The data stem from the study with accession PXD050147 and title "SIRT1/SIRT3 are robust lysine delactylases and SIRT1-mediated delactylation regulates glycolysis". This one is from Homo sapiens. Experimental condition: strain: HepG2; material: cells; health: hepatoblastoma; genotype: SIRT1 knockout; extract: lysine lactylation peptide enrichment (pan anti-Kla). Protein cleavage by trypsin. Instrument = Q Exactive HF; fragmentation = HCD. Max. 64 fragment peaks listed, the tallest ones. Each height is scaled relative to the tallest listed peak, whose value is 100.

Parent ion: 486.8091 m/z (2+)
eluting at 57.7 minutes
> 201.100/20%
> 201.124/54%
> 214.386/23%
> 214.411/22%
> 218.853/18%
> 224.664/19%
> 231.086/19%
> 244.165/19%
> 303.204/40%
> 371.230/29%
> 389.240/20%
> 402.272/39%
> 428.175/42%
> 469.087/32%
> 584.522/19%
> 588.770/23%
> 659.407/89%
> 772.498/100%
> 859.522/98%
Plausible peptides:
  ISLGK(lac)VGVK [0.75]
Observed mass: 971.604 Da
Explained peaks: b2 (201.124) | y3 (303.204) | b4 (371.230) | y4 (402.272) | y6 (659.407) | y7 (772.498) | y8 (859.522)